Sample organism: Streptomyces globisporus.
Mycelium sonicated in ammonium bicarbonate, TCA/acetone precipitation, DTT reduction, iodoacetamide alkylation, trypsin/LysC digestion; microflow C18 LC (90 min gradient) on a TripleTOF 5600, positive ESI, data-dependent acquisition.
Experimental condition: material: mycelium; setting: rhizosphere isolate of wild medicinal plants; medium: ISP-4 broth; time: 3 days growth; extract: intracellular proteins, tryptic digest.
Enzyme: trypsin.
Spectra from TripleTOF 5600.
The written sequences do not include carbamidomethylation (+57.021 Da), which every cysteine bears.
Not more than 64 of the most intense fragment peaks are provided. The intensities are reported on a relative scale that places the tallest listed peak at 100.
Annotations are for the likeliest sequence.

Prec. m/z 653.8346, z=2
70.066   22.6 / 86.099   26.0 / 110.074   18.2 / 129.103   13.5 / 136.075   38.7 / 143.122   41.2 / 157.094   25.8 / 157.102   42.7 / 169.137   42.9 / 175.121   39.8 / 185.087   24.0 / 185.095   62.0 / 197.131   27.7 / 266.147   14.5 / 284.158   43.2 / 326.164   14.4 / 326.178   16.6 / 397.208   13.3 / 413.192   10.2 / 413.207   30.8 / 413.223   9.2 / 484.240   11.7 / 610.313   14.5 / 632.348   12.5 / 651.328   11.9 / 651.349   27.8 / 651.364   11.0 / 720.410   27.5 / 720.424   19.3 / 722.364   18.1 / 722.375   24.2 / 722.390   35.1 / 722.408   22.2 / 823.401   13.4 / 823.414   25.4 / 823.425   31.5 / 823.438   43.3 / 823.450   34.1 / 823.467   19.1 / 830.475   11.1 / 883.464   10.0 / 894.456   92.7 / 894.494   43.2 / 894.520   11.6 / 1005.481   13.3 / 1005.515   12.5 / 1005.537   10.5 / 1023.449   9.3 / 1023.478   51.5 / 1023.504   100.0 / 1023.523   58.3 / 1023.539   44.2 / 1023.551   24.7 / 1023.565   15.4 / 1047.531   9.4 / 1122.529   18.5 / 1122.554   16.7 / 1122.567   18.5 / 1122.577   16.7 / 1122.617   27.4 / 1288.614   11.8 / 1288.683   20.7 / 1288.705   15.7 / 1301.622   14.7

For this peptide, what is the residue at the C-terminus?
Arginine, written R.

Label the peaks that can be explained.
175.12 = y1 | 651.35 = y5 | 722.39 = y6 | 823.43 = y7 | 894.46 = y8 | 1023.50 = y9 | 1122.58 = y10 | 610.31 = y11^2+ | 185.10 = b2 | 284.16 = b3 | 413.21 = b4 | 484.24 = b5 | 1005.52 = y9-18 | 266.15 = b3-18 | 397.21 = int(PVEA) | 70.07 = Imm-P | 86.10 = Imm-L/I

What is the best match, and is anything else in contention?
* SPVEATAFSLER (very strong)

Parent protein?
Isocitrate dehydrogenase [NADP] (SGL43_07311, A0ABM9H9B3), residues 519 to 530; number of other genes with the same peptide: 1.

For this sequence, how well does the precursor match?
Since the calculated m/z is 653.8355, the error works out to -1.4 ppm.

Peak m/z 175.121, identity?
Peak m/z 175.121 -> y1: the last residue (R), charge 1+.

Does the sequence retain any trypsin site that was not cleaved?
Zero missed sites.